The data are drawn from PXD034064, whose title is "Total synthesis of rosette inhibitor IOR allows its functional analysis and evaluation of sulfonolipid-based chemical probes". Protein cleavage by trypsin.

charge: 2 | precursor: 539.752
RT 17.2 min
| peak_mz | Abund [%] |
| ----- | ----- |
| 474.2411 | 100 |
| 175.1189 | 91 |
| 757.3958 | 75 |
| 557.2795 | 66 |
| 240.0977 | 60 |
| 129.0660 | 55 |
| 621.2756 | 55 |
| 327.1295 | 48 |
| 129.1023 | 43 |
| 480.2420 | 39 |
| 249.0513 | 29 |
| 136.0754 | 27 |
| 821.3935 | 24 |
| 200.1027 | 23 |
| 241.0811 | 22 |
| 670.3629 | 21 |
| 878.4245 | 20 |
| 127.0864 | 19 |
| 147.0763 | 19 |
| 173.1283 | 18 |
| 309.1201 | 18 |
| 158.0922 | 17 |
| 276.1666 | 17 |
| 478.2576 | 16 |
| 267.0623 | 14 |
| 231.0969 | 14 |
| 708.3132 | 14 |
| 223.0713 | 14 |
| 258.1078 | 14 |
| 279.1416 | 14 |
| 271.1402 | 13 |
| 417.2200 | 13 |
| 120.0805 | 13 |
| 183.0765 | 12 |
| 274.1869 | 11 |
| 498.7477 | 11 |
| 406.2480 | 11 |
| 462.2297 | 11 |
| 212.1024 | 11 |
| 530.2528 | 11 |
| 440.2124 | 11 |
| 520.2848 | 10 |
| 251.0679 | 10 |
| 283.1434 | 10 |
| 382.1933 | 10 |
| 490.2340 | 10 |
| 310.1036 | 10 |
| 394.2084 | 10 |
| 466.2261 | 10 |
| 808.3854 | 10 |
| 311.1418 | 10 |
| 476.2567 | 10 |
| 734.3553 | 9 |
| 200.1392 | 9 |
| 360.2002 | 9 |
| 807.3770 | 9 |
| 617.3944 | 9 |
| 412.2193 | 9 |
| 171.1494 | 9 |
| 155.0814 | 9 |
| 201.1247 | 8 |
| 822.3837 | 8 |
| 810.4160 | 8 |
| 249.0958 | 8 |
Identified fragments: 474.2411 y5, 175.1189 y1, 757.3958 y8-CH4SO, 557.2795 y6-CH4SO, 240.0977 b2-H2O, 621.2756 y6, 327.1295 b3-H2O, 821.3935 y8, 241.0811 b2-NH3, 670.3629 y7-CH4SO, 158.0922 y1-NH3, 258.1078 b2, 279.1416 y6-CH4SO(2+), 417.2200 y4, 440.2124 b4-H2O, 466.2261 y9-H2O(2+), 311.1418 y6(2+), 734.3553 y7, 360.2002 y3
Proposed sequence: EQSLM(+15.99)GGGQR (prob. 99%)
Molecular formula: C41H71N15O17S; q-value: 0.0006; Source protein: Propionyl-CoA carboxylase beta chain, mitochondrial (PTSG_01235, F2U173); Position in protein: 51-60; Precursor neutral mass: 1077.489 Da; Residues whose order the peaks leave open: E1-Q2, G8-Q9